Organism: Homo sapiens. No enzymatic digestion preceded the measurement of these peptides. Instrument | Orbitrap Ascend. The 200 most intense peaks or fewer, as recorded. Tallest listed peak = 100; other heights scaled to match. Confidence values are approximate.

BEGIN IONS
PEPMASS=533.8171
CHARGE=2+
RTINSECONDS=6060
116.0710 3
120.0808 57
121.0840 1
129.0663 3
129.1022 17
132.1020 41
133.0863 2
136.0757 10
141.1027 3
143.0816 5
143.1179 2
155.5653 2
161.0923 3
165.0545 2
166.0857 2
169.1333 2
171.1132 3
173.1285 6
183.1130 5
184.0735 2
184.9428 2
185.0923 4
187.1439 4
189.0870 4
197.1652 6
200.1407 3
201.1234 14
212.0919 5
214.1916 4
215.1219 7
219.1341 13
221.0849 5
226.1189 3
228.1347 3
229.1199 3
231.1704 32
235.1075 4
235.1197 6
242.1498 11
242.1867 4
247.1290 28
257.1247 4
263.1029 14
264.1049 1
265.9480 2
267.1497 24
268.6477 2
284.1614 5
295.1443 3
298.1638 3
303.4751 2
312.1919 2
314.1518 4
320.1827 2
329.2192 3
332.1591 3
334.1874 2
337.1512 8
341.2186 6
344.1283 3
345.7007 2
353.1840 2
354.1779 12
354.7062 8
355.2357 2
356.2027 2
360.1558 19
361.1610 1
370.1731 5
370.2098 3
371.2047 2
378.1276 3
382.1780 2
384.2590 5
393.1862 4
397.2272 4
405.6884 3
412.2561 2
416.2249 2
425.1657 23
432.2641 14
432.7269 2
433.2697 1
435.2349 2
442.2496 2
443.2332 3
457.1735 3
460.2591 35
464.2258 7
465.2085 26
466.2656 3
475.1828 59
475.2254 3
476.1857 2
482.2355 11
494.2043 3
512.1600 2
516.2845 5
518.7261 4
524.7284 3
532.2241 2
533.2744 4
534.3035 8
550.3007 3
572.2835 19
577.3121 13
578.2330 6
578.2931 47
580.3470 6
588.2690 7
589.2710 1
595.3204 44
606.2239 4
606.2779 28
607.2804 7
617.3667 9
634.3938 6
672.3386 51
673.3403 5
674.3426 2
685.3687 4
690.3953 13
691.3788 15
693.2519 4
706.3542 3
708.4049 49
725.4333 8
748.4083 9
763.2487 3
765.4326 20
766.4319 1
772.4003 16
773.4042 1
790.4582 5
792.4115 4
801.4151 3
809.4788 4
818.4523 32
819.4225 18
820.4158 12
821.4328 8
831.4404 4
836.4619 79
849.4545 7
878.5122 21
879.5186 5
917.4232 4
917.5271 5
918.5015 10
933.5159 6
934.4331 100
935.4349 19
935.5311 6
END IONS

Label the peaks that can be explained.
132.1020  y1
231.1704  y2
226.1189  b2
354.1779  b3
482.2355  b4
595.3204  b5
708.4049  b6
836.4619  b7
935.5311  b8
341.2186  y3-H2O
337.1512  b3-NH3
464.2258  b4-H2O
465.2085  b4-NH3
577.3121  b5-H2O
578.2931  b5-NH3
690.3953  b6-H2O
691.3788  b6-NH3
818.4523  b7-H2O
917.5271  b8-H2O
918.5015  b8-NH3
355.2357  int(QLL)
370.2098  int(QQL)
580.3470  int(PQQLL)

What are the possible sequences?
QPQQLLQVL 99%
Another precursor seems to contribute: KISMPDFDL, 2+, precursor 533.27. Ions: b2 242.1867, y2 247.1290, b3 329.2192, b4 460.2591, y5 606.2779, b6 672.3386, b8 934.4331